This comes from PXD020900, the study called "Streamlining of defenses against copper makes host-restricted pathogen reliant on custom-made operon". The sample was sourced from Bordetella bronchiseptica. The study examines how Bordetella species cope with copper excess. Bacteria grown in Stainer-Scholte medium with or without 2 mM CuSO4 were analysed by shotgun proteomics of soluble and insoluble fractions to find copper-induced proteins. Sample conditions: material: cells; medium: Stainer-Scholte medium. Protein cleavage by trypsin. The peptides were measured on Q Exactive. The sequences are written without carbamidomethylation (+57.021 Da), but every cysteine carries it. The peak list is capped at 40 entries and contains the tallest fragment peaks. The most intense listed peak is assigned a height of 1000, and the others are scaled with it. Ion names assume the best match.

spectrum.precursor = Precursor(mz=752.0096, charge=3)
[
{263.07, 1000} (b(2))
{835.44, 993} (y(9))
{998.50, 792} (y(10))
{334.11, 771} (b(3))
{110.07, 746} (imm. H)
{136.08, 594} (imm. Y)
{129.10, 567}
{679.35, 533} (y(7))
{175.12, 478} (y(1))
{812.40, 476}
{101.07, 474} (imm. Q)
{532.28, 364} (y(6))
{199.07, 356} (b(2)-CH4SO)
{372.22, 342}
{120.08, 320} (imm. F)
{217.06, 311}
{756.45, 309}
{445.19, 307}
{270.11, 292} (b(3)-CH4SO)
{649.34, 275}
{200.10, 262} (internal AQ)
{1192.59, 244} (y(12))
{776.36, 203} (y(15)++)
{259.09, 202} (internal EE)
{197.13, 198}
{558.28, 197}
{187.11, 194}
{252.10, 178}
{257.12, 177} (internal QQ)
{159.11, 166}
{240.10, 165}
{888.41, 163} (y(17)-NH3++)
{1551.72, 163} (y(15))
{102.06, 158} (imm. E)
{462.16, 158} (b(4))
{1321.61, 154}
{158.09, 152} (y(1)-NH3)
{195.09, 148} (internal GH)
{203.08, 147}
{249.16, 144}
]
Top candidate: M[Oxidation]DAQQLTEEGHYGVFGTAGAR
Match probability: 0.99
Mods: oxidation on M1 | Molecular formula: C95H144N28O34S | Calculated mass: 2253.0120 Da | Error: -2.2 ppm | Share of listed intensity explained: 70% | Bond coverage: 10 of 20 | Protein: Aconitate hydratase B (acnB, A0A0H3LKS2) | Protein positions: 745-765 | Taxon: Bordetella bronchiseptica | Measured neutral mass: 2253.007 Da